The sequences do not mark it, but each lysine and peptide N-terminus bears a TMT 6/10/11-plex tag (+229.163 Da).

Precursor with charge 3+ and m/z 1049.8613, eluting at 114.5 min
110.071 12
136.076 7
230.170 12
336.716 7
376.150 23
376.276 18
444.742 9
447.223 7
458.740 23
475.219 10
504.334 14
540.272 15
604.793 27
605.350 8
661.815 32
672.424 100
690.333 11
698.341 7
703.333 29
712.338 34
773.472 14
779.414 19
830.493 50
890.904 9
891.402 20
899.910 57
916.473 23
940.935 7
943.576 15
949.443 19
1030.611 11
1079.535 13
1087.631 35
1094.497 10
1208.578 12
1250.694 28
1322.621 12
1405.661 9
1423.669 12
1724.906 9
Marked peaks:
* 376.276 = y1 +K
* 504.334 = y2 +Q
* 672.424 = y4 +PA
* 336.716 = y4++
* 773.472 = y5 +T
* 830.493 = y6 +G
* 943.576 = y7 +L
* 1030.611 = y8 +S
* 1087.631 = y9 +G
* 1250.694 = y10 +Y
* 1724.906 = y14
* 605.350 = b3 +FVE
* 779.414 = b5 +SS
* 916.473 = b6 +H
* 458.740 = b6++
* 1079.535 = b7 +Y
* 540.272 = b7++
* 1208.578 = b8 +E
* 604.793 = b8++
* 1322.621 = b9 +N
* 661.815 = b9++
* 1423.669 = b10 +T
* 712.338 = b10++
* 899.910 = b13++ +PYD
* 949.443 = b14++ +V
* 1405.661 = b10-H2O
* 703.333 = b10-H2O++
* 890.904 = b13-H2O++
* 891.402 = b13-NH3++
* 940.935 = b14-NH3++
* 1094.497 = b17-NH3++
* 376.150 = internal-PYD
* 475.219 = internal-PYDV
* 110.071 = imm. H
* 136.076 = imm. Y
* 230.170 = tag ion
ID: FVESSHYENTPYDVYGSLGTPAQK, 99%
Monoisotopic mass: 3146.5602 Da
Precursor mass error: +0.6 ppm
Backbone bonds with an ion: 17 of 23
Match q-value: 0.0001
Precursor neutral mass: 3146.562 Da
Residues whose order the peaks leave open: F1-E3, P11-D13, P21-A22

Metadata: Organism(s): Lacticaseibacillus rhamnosus. The sample: strain: BS-Pro-8 (KCTC 15876BP); material: bacterial vesicles (extracellular vesicles and cell-derived vesicles, pooled); method: TMT 6-plex, nano-LC C18, Orbitrap Exploris 480; tmt channels: extracellular vesicles and cell-derived vesicles. The digest was prepared with trypsin. Peptides were fragmented with HCD.